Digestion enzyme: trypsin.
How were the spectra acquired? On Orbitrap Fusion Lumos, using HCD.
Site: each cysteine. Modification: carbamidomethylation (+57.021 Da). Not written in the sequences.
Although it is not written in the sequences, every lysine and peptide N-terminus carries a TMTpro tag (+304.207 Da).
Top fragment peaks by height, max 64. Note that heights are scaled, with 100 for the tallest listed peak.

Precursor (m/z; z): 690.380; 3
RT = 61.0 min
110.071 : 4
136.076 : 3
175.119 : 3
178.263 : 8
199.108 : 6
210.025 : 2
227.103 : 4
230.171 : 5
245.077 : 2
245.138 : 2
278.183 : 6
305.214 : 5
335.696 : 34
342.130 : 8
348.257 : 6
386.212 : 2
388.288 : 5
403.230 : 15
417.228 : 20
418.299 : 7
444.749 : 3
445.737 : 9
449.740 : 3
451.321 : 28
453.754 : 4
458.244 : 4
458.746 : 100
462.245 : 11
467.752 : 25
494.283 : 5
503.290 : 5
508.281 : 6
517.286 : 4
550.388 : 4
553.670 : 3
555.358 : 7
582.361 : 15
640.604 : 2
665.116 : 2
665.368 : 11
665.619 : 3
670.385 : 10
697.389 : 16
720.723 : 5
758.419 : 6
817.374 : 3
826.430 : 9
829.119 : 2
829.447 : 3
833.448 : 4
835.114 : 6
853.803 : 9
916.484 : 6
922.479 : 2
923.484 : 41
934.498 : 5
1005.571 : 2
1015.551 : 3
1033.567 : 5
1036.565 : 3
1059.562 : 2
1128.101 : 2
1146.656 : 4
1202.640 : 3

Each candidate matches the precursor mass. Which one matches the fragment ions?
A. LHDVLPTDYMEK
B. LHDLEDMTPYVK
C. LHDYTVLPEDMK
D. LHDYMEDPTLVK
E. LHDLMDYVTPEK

Choose C, LHDYTVLPEDMK. Totals of matched b and y ions: 7 for A, 8 for B, 19 for C, 10 for D and 7 for E.

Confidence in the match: 99%
Ions assigned:
451.32	y1
582.36	y2
697.39	y3
826.43	y4
923.48	y5
462.25	y5²⁺
1036.57	y6
418.30	b1
555.36	b2
278.18	b2²⁺
670.39	b3
335.70	b3²⁺
833.45	b4
417.23	b4²⁺
934.50	b5
467.75	b5²⁺
1033.57	b6
517.29	b6²⁺
1146.66	b7
916.48	b5-H2O
458.75	b5-H2O²⁺
1015.55	b6-H2O
508.28	b6-H2O²⁺
1005.57	a6
199.11	int(PE-CO)
227.10	int(PE)
245.08	int(ED)
342.13	int(PED)
110.07	Imm-H
136.08	Imm-Y
305.21	cleaved tag